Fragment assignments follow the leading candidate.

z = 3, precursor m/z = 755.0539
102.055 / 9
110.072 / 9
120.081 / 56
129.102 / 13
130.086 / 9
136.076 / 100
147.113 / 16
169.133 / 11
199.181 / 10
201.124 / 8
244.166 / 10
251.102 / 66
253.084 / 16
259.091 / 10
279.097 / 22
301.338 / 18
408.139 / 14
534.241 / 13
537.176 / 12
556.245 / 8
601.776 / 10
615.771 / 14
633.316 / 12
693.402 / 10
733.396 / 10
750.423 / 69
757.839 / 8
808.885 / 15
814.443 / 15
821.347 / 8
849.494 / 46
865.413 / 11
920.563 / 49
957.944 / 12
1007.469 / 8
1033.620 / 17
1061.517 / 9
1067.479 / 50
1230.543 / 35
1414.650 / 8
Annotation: 147.11 -> y1; 693.40 -> y5; 750.42 -> y6; 849.49 -> y7; 1033.62 -> y9; 259.09 -> b2; 821.35 -> b6; 1067.48 -> b8; 534.24 -> b8^2+; 1230.54 -> b9; 615.77 -> b9^2+; 1414.65 -> b11; 129.10 -> y1-H2O; 130.09 -> y1-NH3; 733.40 -> y6-NH3; 102.06 -> a1; 251.10 -> int(DY-CO); 279.10 -> int(DY); 120.08 -> F immonium; 136.08 -> Y immonium
Ranking: {"EEQRDYVFYLAVGNYRLK": "90%"}
PTMs: none
Formula: C104H155N27O30
Precursor mass error: -1.5 ppm
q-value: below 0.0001
Protein match: Mitochondrial fission 1 protein (Fis1, Q9CQ92)
Position in protein: 68-85
Residues the ladder does not order: Q3-Y6, V7-F8, L10-A11, N14-L17

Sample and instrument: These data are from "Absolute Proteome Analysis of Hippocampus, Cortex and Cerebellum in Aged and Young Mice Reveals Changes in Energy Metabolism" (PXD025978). The sample was taken from Mus musculus. enzyme=trypsin. Run on Q Exactive HF, fragmented with HCD.